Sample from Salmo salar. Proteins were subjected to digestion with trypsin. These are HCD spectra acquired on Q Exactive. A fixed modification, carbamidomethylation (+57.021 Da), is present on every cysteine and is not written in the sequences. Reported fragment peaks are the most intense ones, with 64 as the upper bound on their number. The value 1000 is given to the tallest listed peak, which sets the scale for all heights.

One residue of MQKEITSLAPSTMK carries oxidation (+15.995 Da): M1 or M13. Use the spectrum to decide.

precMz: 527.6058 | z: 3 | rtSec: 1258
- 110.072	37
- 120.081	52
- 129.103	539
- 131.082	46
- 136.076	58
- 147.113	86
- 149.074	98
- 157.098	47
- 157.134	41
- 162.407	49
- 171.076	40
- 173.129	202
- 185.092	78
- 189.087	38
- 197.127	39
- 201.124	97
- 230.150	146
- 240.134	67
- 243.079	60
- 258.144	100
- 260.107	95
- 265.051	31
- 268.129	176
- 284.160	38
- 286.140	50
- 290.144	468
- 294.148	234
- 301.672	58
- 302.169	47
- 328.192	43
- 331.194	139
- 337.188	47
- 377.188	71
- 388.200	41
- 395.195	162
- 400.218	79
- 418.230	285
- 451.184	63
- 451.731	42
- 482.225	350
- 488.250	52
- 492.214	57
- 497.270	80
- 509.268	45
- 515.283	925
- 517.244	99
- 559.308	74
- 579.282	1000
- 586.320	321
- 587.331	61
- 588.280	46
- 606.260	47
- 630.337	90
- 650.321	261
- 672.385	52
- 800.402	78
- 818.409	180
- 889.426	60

Evidence: y5^2+ at 290.144, y4 at 482.225 and y5 at 579.282. Fits M13. Does not fit M1. The residue carrying it is M13: MQKEITSLAPSTM(ox)K.

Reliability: 0.99
Annotation:
129.10	y1-H2O
147.11	y1
157.10	internal-PS-CO
171.08	internal-TS-H2O
173.13	internal-SL-CO
185.09	internal-PS
189.09	internal-TS
201.12	internal-SL
230.15	y2-CH4SO
243.08	b2-NH3
258.14	y5-CH4SO^2+
260.11	b2
268.13	internal-PST-H2O
284.16	internal-ITS-H2O
286.14	internal-PST
290.14	y5^2+
294.15	y2
302.17	internal-ITS
377.19	y3-H2O
388.20	b3
395.20	y3
418.23	y4-CH4SO
482.23	y4
515.28	y5-CH4SO
517.24	b4
579.28	y5
586.32	y6-CH4SO
650.32	y6
800.40	b7-H2O
818.41	b7